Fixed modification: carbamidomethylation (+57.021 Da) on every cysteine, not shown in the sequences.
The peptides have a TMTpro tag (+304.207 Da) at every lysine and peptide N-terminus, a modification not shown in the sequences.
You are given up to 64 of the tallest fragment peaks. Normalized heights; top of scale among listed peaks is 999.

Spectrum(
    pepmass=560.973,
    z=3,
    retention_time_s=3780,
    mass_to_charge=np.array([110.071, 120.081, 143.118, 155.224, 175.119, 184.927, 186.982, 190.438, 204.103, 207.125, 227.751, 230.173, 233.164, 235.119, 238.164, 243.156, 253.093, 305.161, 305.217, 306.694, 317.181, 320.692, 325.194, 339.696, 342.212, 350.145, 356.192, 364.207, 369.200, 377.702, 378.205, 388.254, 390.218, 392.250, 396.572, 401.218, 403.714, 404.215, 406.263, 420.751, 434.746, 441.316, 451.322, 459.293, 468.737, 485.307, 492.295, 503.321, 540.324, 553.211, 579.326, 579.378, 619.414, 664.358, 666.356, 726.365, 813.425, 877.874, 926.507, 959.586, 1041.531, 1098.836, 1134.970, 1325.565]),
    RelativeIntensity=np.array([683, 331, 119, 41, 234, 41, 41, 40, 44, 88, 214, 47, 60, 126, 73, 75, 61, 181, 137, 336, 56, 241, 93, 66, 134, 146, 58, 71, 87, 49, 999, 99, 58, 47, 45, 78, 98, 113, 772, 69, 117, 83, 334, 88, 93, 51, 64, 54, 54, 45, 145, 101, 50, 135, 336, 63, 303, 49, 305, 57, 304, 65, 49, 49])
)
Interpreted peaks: 110.071 (immonium H); 120.081 (immonium F); 175.119 (y1); 207.125 (PH-CO internal); 235.119 (PH internal); 253.093 (HD internal); 305.161 (y2-NH3); 305.217 (tag ion); 320.692 (b3²⁺); 350.145 (PHD internal); 369.200 (b4-H2O²⁺); 378.205 (b4²⁺); 406.263 (b1); 434.746 (b5²⁺); 485.307 (b2-H2O); 492.295 (y4); 503.321 (b2); 579.326 (y5); 666.356 (y6); 813.425 (y7); 926.507 (y8); 1041.531 (y9)
Suggested sequence: TPHDLFSSGLFR
Confidence in the match: almost certain
Next best: none
PTMs: only the fixed ones; Monoisotopic mass: 1679.8956 Da; Backbone bonds with an ion: 9 of 11; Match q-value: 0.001; Organism: Homo sapiens; Measured neutral mass: 1679.897 Da

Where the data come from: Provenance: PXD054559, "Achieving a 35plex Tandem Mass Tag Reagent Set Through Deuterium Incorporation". The sample was prepared from Homo sapiens. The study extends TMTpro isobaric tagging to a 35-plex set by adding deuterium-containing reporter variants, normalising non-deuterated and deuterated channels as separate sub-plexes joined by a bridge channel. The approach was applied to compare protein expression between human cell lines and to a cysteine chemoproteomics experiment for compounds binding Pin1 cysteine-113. Conditions of this sample: material: cells. The digesting enzyme was trypsin. Frag. method: HCD.